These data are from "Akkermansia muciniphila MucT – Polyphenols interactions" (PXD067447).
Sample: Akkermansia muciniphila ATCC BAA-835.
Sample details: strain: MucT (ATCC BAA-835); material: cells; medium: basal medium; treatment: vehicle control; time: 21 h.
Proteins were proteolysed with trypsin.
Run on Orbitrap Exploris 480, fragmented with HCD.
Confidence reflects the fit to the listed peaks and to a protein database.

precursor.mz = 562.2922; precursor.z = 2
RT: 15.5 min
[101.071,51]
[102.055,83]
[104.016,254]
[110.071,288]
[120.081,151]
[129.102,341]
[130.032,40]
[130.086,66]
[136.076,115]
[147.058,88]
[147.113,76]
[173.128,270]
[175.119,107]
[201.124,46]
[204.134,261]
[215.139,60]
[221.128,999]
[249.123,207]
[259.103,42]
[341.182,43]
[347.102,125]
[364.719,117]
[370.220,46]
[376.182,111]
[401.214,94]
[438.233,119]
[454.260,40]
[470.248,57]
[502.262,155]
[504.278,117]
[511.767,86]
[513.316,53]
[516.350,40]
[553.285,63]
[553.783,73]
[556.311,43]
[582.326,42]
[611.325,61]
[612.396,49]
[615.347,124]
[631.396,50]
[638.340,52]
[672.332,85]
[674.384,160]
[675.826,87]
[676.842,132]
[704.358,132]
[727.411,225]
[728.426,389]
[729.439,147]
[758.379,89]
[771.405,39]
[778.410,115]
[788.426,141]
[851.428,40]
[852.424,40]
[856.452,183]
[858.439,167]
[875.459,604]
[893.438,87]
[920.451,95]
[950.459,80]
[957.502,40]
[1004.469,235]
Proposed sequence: TFSNGLKGDGK
Confidence: high
Modified residues: none
Elemental formula: C48H78N14O17
Theoretical neutral mass: 1122.5669 Da
Precursor error: +2.6 ppm
Backbone bonds with an ion: 8 of 10
Observed mass: 1122.570 Da
Peptide ends: one end was not made by the enzyme
Order not fixed by the main ion series: G5-L6, G8-D9
Annotated peaks:
- imm F, 120.081
- y(1)-H2O, 129.102
- y(1)-NH3, 130.086
- y(1), 147.113
- y(2), 204.134
- a(2), 221.128
- b(2), 249.123
- internal-SNG, 259.103
- y(4), 376.182
- y(9)^2, 438.233
- y(5), 504.278
- y(10)^2, 511.767
- precursor-H2O^2, 553.285
- precursor-NH3^2, 553.783
- y(7), 674.384
- y(8)-NH3, 771.405
- y(8), 788.426
- y(9)-NH3, 858.439
- y(9), 875.459
- b(9), 920.451